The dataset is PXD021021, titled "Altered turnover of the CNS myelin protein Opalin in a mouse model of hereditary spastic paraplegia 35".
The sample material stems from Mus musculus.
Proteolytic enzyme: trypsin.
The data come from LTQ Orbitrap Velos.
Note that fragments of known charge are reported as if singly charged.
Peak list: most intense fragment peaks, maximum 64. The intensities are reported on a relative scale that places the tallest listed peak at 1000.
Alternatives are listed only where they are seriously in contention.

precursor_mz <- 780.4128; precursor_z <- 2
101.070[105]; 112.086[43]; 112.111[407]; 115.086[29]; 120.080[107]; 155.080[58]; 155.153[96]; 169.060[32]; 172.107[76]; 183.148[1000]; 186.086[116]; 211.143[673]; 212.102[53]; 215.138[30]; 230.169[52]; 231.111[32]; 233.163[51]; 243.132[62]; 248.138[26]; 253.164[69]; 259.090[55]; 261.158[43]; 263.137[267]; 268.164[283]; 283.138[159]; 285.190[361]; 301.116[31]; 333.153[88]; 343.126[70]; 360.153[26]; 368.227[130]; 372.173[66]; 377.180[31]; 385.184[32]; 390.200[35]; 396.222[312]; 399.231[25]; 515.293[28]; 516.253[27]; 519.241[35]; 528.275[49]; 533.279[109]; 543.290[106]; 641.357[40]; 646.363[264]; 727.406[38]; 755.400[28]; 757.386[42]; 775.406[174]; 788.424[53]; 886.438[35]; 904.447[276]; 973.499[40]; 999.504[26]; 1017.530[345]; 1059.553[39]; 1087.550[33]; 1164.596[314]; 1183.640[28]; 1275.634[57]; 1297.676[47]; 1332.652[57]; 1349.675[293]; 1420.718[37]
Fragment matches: y8 (775.406); immonium R-NH3 (112.086); b4 (399.231)
Potential peptides:
#1 LVEGC(pam)LVGGRAMGAR (low)
Measured neutral mass: 1558.811 Da